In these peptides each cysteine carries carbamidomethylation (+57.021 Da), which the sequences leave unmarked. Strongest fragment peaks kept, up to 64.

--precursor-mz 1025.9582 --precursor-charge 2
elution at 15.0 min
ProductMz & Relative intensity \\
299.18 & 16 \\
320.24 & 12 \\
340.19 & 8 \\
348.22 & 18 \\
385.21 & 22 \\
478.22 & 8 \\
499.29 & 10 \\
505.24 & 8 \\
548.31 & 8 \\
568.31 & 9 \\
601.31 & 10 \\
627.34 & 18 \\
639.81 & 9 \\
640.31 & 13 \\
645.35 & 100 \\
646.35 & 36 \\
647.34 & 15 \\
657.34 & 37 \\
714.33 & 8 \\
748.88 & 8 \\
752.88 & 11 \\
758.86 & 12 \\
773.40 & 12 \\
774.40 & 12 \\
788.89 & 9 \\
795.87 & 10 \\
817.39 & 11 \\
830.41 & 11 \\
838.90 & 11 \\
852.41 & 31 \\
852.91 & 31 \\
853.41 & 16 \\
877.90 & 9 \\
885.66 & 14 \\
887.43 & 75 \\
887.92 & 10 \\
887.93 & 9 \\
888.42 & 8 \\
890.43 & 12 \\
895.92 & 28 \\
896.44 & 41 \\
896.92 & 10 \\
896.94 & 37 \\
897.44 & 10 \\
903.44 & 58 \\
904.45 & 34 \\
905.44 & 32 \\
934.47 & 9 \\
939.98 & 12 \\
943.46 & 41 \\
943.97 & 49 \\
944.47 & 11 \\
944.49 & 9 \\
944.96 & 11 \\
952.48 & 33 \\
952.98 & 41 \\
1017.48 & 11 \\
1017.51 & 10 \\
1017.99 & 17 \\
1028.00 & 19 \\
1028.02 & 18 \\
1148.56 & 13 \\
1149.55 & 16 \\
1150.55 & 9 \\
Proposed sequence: IYDAGHM(ox)VPYDQPEASLE
Conf.: 99%
Formula: C90H131N21O32S
Bond coverage: 9 of 17
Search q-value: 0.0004
Protein match: Vacuolar serine-type carboxypeptidase ATG42 (ATG42, P38109)
Protein positions: 469-486
Organism: Saccharomyces cerevisiae
Neutral mass: 2049.902 Da
Peak annotations: 645.35 y6, 903.44 b8, 657.34 b6, 646.35 y6 M+1, 904.45 b8 M+1, 952.48 b17^2, 852.41 b15^2, 348.22 y3, 627.34 y6-H2O, 1148.56 y10, 773.40 y7, 830.41 y15^2, 887.92 y16^2, 548.31 y5

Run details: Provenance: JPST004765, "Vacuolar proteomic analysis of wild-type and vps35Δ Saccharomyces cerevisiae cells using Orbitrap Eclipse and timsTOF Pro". Source species: Saccharomyces cerevisiae. Sample details: strain: BY4741; material: isolated vacuoles; genotype: wild type; time: stationary phase. The proteins underwent trypsin digestion. Fragment tolerance: 0.5 m/z.